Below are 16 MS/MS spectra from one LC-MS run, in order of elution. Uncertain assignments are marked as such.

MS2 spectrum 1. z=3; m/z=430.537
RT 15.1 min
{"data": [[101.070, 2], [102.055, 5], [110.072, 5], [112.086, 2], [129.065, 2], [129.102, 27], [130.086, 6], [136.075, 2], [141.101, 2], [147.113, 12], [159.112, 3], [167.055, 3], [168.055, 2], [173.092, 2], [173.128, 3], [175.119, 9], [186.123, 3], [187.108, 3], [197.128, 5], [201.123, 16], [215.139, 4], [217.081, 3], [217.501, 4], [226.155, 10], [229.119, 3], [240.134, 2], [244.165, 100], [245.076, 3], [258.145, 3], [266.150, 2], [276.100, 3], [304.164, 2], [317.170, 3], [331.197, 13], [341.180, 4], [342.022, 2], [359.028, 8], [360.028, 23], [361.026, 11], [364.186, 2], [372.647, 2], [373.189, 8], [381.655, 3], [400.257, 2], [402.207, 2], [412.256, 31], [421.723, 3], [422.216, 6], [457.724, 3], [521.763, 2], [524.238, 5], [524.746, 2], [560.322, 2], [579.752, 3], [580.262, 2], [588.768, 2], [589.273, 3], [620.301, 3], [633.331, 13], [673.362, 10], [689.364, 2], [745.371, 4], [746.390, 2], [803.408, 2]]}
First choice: LEDENEKQER
Estimated confidence: strong
Molecular formula: C51H84N16O23
Theoretical neutral mass: 1288.5895 Da
Observed mass: 1288.589 Da
Peak assignments:
m/z 101.070: imm Q
m/z 102.055: imm E
m/z 112.086: imm R-NH3
m/z 175.119: y1
m/z 215.139: a2
m/z 304.164: y2
m/z 402.207: y6 2+
m/z 457.724: y7-H2O 2+
m/z 524.238: y8 2+
m/z 560.322: y4
m/z 579.752: y9-H2O 2+
m/z 580.262: y9-NH3 2+
m/z 588.768: y9 2+
m/z 589.273: y9 2+ M+1
m/z 689.364: y5
m/z 803.408: y6

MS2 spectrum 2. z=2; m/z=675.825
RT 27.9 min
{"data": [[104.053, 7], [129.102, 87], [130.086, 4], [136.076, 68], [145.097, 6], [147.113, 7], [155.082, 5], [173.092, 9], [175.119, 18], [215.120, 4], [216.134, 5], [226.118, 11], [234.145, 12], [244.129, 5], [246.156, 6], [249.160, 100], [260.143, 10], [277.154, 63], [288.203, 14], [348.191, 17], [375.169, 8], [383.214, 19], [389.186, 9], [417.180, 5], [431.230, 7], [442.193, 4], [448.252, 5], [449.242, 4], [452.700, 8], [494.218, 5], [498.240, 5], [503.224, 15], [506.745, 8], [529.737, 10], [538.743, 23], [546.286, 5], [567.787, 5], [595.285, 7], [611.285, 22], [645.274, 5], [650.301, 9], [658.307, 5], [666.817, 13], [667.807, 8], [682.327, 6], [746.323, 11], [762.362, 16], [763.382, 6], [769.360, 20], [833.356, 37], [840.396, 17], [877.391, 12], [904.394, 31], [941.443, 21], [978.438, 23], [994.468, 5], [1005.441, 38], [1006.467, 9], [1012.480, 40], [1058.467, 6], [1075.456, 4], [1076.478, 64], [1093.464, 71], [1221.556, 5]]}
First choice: ESKDQLSDDVSK
Estimated confidence: strong
Molecular formula: C54H91N15O25
Theoretical neutral mass: 1349.6311 Da
Observed mass: 1349.635 Da
Peak assignments:
m/z 129.102: y1-H2O
m/z 130.086: y1-NH3
m/z 147.113: y1
m/z 216.134: y2-H2O
m/z 234.145: y2
m/z 442.193: b4-H2O
m/z 567.787: y10 2+
m/z 650.301: y6
m/z 666.817: p-H2O 2+
m/z 763.382: y7
m/z 1006.467: y9
Probably mixed in: YLATASTM[+15.9949]DHAR, charge 2, m/z 676.82; its peaks: y1 175.119, y2 246.156, b2 277.154, b3 348.191, y3 383.214, b4 449.242, y4 498.240, y5 645.274, y6 746.323, y7 833.356, y8 904.394, y9 1005.441, y10 1076.478

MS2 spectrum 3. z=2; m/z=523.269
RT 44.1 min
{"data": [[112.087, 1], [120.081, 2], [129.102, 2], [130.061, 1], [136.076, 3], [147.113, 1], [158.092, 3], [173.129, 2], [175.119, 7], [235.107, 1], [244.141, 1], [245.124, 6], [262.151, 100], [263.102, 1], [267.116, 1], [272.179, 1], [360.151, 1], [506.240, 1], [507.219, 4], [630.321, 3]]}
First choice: SNTLPSDVGR
Estimated confidence: weak
Observed mass: 1044.523 Da
Peak assignments:
m/z 112.087: imm R-NH3
m/z 158.092: y1-NH3
m/z 175.119: y1
m/z 630.321: y6

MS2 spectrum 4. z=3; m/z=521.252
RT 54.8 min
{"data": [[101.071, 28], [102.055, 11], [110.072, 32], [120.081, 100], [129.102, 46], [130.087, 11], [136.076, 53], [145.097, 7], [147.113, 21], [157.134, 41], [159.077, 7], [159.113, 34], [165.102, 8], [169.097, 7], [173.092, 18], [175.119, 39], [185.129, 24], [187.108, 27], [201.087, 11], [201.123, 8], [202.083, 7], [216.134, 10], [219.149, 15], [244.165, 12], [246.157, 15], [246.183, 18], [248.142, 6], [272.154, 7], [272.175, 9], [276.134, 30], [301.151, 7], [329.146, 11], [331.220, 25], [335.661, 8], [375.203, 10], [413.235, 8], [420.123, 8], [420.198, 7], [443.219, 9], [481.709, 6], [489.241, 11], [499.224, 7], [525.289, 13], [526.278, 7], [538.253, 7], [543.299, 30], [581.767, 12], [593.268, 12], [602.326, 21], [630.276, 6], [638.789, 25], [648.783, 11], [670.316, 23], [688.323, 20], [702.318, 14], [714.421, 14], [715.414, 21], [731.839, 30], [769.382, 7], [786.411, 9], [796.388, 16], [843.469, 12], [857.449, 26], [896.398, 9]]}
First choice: VSVNSLC[+57.0215]SGDPDRR
Estimated confidence: very strong
Molecular formula: C61H104N22O24S
Theoretical neutral mass: 1560.7315 Da
Observed mass: 1560.734 Da
Peak assignments:
m/z 159.113: a2
m/z 169.097: b2-H2O
m/z 175.119: y1
m/z 187.108: b2
m/z 272.154: y4 2+
m/z 301.151: internal-SVN
m/z 331.220: y2
m/z 481.709: y8 2+
m/z 525.289: y4-H2O
m/z 526.278: y4-NH3
m/z 538.253: y9 2+
m/z 543.299: y4
m/z 581.767: y10 2+
m/z 630.276: y11-NH3 2+
m/z 638.789: y11 2+
m/z 688.323: y12 2+
m/z 731.839: y13 2+

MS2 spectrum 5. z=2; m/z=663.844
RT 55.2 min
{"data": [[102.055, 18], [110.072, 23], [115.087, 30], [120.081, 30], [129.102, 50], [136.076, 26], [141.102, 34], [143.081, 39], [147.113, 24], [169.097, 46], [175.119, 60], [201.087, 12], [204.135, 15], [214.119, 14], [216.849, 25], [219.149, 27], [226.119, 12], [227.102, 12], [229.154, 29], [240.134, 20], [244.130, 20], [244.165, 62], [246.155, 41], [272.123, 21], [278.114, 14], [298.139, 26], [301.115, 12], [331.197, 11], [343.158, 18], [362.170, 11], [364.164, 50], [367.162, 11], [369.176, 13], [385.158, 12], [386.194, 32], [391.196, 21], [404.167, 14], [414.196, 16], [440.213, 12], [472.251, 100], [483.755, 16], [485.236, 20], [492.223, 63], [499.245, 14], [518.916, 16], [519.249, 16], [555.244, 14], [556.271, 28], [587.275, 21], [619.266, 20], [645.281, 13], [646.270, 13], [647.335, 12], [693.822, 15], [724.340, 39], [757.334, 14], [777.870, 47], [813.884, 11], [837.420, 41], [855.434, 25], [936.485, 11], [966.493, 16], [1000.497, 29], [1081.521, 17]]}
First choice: KDFVLHDPEAR
Estimated confidence: very strong
Molecular formula: C59H91N17O18
Theoretical neutral mass: 1325.6728 Da
Observed mass: 1325.673 Da
Peak assignments:
m/z 102.055: imm E
m/z 110.072: imm H
m/z 120.081: imm F
m/z 175.119: y1
m/z 226.119: b2-H2O
m/z 227.102: b2-NH3
m/z 244.130: b2
m/z 246.155: y2
m/z 298.139: internal-PEA
m/z 362.170: internal-DFV
m/z 391.196: b3
m/z 472.251: y4
m/z 587.275: y5
m/z 724.340: y6
m/z 837.420: y7
m/z 855.434: b7
m/z 936.485: y8
m/z 1081.521: b9

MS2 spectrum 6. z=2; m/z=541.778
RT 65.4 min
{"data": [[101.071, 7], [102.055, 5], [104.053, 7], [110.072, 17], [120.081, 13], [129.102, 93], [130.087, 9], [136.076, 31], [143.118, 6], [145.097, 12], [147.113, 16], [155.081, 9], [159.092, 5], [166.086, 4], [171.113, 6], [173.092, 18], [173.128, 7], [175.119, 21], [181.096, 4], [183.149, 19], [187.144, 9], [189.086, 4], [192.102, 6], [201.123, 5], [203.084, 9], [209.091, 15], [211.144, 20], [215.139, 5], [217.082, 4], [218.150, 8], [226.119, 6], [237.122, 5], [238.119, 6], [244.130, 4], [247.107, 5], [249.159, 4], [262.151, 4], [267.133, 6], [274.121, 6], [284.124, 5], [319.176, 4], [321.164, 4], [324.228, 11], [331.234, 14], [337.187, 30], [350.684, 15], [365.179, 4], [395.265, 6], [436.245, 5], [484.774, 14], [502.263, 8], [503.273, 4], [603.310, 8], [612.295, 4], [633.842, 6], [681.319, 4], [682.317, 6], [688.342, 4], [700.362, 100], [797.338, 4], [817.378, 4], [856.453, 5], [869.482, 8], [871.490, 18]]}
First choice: EPGVPGELER
Estimated confidence: very strong
Molecular formula: C46H75N13O17
Theoretical neutral mass: 1081.5404 Da
Observed mass: 1081.541 Da
Peak assignments:
m/z 102.055: a1
m/z 175.119: y1
m/z 209.091: b2-H2O
m/z 284.124: b3
m/z 350.684: y6 2+
m/z 365.179: b4-H2O
m/z 603.310: y5
m/z 700.362: y6
m/z 856.453: y8

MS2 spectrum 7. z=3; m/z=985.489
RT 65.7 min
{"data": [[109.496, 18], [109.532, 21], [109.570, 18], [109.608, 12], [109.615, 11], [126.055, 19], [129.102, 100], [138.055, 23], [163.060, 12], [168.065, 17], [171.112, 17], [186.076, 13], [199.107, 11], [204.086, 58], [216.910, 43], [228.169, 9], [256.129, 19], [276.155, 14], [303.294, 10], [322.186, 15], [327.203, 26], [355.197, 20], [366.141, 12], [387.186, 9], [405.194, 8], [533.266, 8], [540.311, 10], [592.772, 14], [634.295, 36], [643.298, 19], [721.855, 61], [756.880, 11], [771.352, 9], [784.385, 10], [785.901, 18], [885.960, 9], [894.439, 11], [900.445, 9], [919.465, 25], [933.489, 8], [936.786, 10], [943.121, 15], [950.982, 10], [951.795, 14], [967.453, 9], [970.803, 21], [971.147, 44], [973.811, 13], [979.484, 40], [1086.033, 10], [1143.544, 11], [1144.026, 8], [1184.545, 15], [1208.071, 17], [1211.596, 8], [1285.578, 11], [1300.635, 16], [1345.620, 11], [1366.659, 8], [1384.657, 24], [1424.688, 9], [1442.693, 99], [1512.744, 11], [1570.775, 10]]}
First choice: TPGVGKEDAAEETVKPGPEEGTLEKEEK
Estimated confidence: very strong
Molecular formula: C125H204N32O50
Theoretical neutral mass: 2953.4404 Da
Observed mass: 2953.445 Da
Peak assignments:
m/z 129.102: y1-H2O
m/z 171.112: a2
m/z 199.107: b2
m/z 228.169: internal-VK
m/z 256.129: b3
m/z 276.155: y2
m/z 327.203: a4
m/z 355.197: b4
m/z 387.186: y3-H2O
m/z 405.194: y3
m/z 540.311: b6
m/z 592.772: b12 2+
m/z 634.295: b13-H2O 2+
m/z 643.298: b13 2+
m/z 721.855: y13 2+
m/z 756.880: b15 2+
m/z 784.385: b8
m/z 785.901: y14 2+
m/z 885.960: y16 2+
m/z 900.445: y25 3+
m/z 933.489: y8
m/z 979.484: p-H2O 3+
m/z 1086.033: y20 2+
m/z 1143.544: y21 2+
m/z 1184.545: b12
m/z 1208.071: y22 2+
m/z 1211.596: b24 2+
m/z 1285.578: b13
m/z 1300.635: y24 2+
m/z 1366.659: b14-H2O
m/z 1384.657: b14
m/z 1424.688: y13-H2O
m/z 1442.693: y13
m/z 1512.744: b15
m/z 1570.775: y14

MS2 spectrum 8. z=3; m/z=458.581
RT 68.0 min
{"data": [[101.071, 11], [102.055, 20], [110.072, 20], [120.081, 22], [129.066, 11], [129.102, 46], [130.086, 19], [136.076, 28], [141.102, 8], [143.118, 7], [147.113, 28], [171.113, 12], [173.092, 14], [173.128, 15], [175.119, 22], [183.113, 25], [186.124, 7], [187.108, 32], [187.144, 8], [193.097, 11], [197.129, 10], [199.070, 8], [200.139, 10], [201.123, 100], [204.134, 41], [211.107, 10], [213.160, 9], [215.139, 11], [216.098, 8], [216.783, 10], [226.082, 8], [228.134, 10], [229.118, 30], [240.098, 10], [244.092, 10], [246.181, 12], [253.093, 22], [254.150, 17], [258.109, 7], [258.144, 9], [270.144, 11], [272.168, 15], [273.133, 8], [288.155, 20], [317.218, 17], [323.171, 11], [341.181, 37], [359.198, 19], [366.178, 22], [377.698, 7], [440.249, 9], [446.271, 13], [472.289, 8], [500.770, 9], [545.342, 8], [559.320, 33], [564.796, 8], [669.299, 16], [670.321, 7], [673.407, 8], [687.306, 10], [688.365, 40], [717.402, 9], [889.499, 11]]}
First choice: LNEQDTDKLLGK
Estimated confidence: strong
Molecular formula: C58H100N16O22
Theoretical neutral mass: 1372.7198 Da
Observed mass: 1372.721 Da
Peak assignments:
m/z 101.071: imm Q
m/z 102.055: imm E
m/z 129.102: y1-H2O
m/z 130.086: y1-NH3
m/z 147.113: y1
m/z 186.124: y2-H2O
m/z 187.108: y2-NH3
m/z 200.139: a2
m/z 204.134: y2
m/z 211.107: b2-NH3
m/z 228.134: b2
m/z 317.218: y3
m/z 500.770: y9-NH3 2+
m/z 564.796: y10-H2O 2+
m/z 889.499: y8

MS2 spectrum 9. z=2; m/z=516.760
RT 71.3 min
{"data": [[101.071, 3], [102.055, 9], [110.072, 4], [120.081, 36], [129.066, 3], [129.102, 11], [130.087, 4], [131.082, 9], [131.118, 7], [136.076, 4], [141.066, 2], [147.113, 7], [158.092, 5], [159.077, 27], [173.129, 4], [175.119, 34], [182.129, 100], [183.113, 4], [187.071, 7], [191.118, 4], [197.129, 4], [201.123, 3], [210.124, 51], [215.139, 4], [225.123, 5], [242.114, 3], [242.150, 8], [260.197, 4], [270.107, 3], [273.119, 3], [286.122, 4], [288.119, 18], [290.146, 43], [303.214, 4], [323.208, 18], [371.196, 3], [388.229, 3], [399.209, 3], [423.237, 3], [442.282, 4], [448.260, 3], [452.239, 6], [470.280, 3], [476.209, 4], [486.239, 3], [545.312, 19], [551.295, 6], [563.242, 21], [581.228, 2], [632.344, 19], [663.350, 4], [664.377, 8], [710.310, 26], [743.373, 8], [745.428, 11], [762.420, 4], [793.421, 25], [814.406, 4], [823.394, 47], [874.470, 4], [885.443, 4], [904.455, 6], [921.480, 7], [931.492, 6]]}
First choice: QELQPFDR
Estimated confidence: weak
Runners-up: QLEQPFDR (very weak)
These differ by one swap of neighbours.
Observed mass: 1031.505 Da
Peak assignments for the first candidate:
m/z 101.071: a1
m/z 102.055: imm E
m/z 120.081: imm F
m/z 158.092: y1-NH3
m/z 175.119: y1
m/z 273.119: y2-NH3
m/z 290.146: y2
m/z 371.196: b3
m/z 743.373: b6
m/z 904.455: y7

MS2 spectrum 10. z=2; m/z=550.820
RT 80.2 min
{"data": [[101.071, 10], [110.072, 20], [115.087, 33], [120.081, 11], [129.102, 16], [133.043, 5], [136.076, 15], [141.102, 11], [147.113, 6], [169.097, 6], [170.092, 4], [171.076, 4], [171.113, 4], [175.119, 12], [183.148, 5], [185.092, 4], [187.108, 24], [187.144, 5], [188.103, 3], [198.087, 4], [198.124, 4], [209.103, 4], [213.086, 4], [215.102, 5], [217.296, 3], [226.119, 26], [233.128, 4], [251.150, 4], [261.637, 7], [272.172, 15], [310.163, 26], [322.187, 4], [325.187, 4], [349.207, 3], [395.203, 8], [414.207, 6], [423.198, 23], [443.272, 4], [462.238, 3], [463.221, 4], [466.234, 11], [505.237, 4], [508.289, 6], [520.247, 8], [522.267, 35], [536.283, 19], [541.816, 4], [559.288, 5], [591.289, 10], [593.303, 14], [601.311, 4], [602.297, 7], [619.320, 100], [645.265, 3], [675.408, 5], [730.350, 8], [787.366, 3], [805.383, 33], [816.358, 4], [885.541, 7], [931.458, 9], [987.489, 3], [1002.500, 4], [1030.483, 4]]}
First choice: QSPINIVTTK
Estimated confidence: strong
Molecular formula: C48H85N13O16
Theoretical neutral mass: 1099.6237 Da
Observed mass: 1099.625 Da
Peak assignments:
m/z 101.071: a1
m/z 129.102: y1-H2O
m/z 147.113: y1
m/z 188.103: a2
m/z 198.087: b2-H2O
m/z 349.207: y3
m/z 443.272: y8 2+
m/z 522.267: b5-H2O
m/z 541.816: p-H2O 2+
m/z 675.408: y6
m/z 885.541: y8

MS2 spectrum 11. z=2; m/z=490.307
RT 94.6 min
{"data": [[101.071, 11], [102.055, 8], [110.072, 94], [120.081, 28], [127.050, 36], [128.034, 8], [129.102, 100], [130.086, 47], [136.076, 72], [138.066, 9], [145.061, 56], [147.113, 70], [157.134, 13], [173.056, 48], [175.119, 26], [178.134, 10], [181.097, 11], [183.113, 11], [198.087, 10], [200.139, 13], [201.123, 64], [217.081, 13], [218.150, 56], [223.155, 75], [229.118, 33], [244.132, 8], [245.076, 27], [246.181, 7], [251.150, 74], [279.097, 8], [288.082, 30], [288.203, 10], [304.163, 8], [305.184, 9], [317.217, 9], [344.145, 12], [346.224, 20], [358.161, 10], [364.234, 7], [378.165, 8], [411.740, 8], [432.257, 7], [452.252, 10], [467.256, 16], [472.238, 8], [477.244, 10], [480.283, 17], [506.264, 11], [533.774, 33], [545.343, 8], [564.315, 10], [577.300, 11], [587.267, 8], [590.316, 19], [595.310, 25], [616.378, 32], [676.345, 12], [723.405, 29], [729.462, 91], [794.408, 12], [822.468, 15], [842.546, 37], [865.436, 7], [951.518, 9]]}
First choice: HLLALGSLR
Estimated confidence: very strong
Molecular formula: C44H78N14O11
Theoretical neutral mass: 978.5974 Da
Observed mass: 978.599 Da
Peak assignments:
m/z 110.072: imm H
m/z 175.119: y1
m/z 223.155: a2
m/z 251.150: b2
m/z 288.203: y2
m/z 346.224: b3-H2O
m/z 364.234: b3
m/z 432.257: y4
m/z 545.343: y5
m/z 616.378: y6
m/z 729.462: y7
m/z 842.546: y8

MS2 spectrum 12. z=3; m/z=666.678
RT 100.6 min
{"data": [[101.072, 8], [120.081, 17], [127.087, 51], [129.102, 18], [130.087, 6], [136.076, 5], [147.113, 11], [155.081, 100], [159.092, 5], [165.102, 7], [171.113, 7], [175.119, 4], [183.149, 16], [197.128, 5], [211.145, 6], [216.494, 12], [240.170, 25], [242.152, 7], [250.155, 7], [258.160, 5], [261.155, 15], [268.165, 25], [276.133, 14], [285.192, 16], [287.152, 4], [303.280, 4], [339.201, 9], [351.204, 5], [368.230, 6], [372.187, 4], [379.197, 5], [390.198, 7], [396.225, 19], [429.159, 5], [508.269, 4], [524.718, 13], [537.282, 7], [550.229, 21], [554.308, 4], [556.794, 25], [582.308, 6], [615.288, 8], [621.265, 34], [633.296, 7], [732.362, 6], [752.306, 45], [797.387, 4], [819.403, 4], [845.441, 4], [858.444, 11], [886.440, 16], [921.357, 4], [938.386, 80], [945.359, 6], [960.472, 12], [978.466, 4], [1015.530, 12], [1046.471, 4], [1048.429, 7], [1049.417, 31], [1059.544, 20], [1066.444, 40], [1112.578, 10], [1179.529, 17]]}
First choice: RQSENISAPPVLSEDIDK
Estimated confidence: strong
Molecular formula: C84H140N24O32
Theoretical neutral mass: 1997.0065 Da
Observed mass: 1997.012 Da
Peak assignments:
m/z 101.072: imm Q
m/z 129.102: y1-H2O
m/z 130.087: y1-NH3
m/z 147.113: y1
m/z 508.269: y9 2+
m/z 556.794: y10 2+
m/z 615.288: b5
m/z 797.387: b7-H2O
m/z 819.403: y7
m/z 858.444: a8
m/z 886.440: b8
m/z 1015.530: y9
m/z 1112.578: y10
Probably mixed in: GPIQWMAC[+57.0215]ENK, charge 2, m/z 667.31; its peaks: b2 155.081, y2 261.155, b3 268.165, y3 390.198, b4 396.225, y4 550.229, y5 621.265, y6 752.306, y7 938.386, y8 1066.444, y9 1179.529

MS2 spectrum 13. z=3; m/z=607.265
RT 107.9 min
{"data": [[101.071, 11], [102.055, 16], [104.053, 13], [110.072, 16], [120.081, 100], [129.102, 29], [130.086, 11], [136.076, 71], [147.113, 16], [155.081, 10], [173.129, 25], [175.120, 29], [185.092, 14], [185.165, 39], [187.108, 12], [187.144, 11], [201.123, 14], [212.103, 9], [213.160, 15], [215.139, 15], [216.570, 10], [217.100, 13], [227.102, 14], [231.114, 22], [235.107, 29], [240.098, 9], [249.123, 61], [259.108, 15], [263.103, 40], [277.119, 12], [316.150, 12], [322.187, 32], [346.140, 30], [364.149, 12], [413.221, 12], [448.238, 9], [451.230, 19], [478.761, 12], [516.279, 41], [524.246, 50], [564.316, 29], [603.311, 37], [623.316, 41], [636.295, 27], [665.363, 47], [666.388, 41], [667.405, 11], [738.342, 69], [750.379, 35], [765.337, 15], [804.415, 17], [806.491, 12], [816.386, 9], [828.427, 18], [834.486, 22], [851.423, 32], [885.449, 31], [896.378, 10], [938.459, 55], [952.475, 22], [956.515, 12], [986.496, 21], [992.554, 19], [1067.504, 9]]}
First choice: GPEPSAQEQMEGMLC[+57.0215]R
Estimated confidence: strong
Molecular formula: C72H118N22O27S3
Theoretical neutral mass: 1818.7699 Da
Observed mass: 1818.773 Da
Peak assignments:
m/z 101.071: imm Q
m/z 102.055: imm E
m/z 104.053: imm M
m/z 155.081: b2
m/z 175.120: y1
m/z 448.238: y3
m/z 636.295: y5
m/z 765.337: y6
m/z 896.378: y7
Probably mixed in: LVARPEPATGYTLEFR, charge 3, m/z 607.33; its peaks: b2 213.160, y2 322.187, y3 451.230, y4 564.316, y5 665.363, y6 828.427, b8 834.486, y7 885.449, y8 986.496, b10 992.554

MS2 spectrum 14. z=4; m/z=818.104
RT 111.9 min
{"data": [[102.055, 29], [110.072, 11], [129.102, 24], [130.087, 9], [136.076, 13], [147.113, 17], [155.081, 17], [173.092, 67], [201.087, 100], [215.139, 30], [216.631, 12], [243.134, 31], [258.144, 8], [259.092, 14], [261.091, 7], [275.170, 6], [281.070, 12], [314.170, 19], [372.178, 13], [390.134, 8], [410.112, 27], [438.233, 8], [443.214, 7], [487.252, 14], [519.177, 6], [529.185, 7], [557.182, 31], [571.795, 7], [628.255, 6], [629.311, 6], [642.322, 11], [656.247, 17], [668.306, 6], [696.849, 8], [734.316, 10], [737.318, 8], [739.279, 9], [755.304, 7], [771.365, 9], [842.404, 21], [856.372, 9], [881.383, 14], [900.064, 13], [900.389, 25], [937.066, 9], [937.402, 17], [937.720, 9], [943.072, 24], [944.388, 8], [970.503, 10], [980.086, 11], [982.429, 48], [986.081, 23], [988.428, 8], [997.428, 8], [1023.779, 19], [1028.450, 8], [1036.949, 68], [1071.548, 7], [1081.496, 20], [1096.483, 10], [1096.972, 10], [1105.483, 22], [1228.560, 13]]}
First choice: AELEEMEEVHPSDEEEEDATKAEGFYQK
Estimated confidence: very strong
Molecular formula: C138H205N33O57S
Theoretical neutral mass: 3268.3878 Da
Observed mass: 3268.387 Da
Peak assignments:
m/z 102.055: imm E
m/z 110.072: imm H
m/z 129.102: y1-H2O
m/z 130.087: y1-NH3
m/z 136.076: imm Y
m/z 147.113: y1
m/z 173.092: a2
m/z 201.087: b2
m/z 215.139: internal-EL-CO
m/z 243.134: internal-EL
m/z 258.144: y2-NH3
m/z 259.092: internal-EE
m/z 261.091: internal-EM
m/z 275.170: y2
m/z 314.170: b3
m/z 372.178: internal-ELE
m/z 390.134: internal-EEM
m/z 438.233: y3
m/z 443.214: b4
m/z 519.177: internal-EEME
m/z 571.795: y10 2+
m/z 629.311: y11 2+
m/z 642.322: y5
m/z 737.318: y19 3+
m/z 771.365: y6
m/z 842.404: y7
m/z 856.372: y22 3+
m/z 900.064: y23 3+
m/z 943.072: y24 3+
m/z 970.503: y8
m/z 986.081: y25 3+
m/z 988.428: y17 2+
m/z 1023.779: y26 3+
m/z 1028.450: y18-NH3 2+
m/z 1036.949: y18 2+
m/z 1071.548: y9
m/z 1096.483: y19-H2O 2+
m/z 1096.972: y19-NH3 2+
m/z 1105.483: y19 2+

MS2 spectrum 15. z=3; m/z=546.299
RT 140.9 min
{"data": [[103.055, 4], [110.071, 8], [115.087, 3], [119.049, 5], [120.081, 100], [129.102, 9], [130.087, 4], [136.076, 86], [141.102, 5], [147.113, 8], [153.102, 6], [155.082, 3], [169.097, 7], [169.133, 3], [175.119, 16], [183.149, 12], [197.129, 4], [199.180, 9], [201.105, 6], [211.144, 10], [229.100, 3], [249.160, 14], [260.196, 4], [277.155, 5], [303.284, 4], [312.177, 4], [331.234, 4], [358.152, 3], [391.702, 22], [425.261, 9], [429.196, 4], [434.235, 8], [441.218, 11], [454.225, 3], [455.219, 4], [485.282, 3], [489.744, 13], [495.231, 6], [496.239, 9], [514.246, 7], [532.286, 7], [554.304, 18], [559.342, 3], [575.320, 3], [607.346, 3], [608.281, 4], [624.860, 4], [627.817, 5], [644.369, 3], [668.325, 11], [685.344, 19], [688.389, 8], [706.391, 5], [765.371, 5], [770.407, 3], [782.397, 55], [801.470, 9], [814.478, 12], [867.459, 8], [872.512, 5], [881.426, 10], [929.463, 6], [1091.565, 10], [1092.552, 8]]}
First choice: SPESLPGPALEDIAIK
Estimated confidence: strong
Molecular formula: C73H121N17O25
Theoretical neutral mass: 1635.8720 Da
Observed mass: 1635.875 Da
Peak assignments:
m/z 129.102: y1-H2O
m/z 130.087: y1-NH3
m/z 147.113: y1
m/z 260.196: y2
m/z 331.234: y3
m/z 485.282: y9 2+
m/z 496.239: b5-H2O
m/z 514.246: b5
m/z 559.342: y5
m/z 668.325: b7
m/z 688.389: y6
m/z 765.371: b8
m/z 801.470: y7
m/z 872.512: y8
Probably mixed in: NKDHPAFAPLYFPMELHR, charge 4, m/z 546.53; its peaks: y1 175.119, y2 312.177, y3 425.261, b4 495.231, y4 554.304, y5 685.344, y6 782.397, b8 881.426, y7 929.463, b10 1091.565

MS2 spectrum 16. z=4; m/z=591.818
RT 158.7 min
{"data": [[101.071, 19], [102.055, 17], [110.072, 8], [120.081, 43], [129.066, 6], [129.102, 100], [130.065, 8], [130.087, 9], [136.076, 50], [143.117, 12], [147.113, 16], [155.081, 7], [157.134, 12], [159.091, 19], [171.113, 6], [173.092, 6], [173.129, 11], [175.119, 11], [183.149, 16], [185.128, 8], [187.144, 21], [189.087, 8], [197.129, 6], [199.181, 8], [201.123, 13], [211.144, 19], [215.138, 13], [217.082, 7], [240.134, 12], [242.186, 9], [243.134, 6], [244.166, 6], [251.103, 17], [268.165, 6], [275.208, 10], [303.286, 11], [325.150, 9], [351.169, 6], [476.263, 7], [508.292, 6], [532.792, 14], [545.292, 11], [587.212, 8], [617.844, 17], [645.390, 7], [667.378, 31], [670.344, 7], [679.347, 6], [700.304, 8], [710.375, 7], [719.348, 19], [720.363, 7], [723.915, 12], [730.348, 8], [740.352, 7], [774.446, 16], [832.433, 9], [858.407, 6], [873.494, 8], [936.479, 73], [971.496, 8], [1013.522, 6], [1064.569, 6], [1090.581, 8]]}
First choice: EASMEGIVTIVGLKPETTYAVR
Estimated confidence: strong
Molecular formula: C104H174N26O34S
Theoretical neutral mass: 2363.2406 Da
Observed mass: 2363.243 Da
Peak assignments:
m/z 102.055: a1
m/z 136.076: imm Y
m/z 173.092: a2
m/z 175.119: y1
m/z 508.292: y4
m/z 532.792: y9 2+
m/z 587.212: b6-H2O
m/z 617.844: y11 2+
m/z 667.378: y12 2+
m/z 700.304: b7-H2O
m/z 710.375: y6
m/z 723.915: y13 2+
m/z 774.446: y14 2+
m/z 936.479: y8
m/z 1064.569: y9

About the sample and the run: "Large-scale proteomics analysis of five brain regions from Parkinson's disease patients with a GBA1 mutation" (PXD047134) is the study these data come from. Source species: Homo sapiens. Non-targeted proteomics of post-mortem brain tissue from Parkinson's disease patients with a GBA1 mutation, idiopathic Parkinson's disease patients and matched controls. The study asks how protein levels and pathways differ between these groups across five brain regions. Recorded for this sample: material: brain tissue; clinical group: idiopathic Parkinson's disease. enzyme=trypsin. Instrument and fragmentation method: Q Exactive HF, HCD.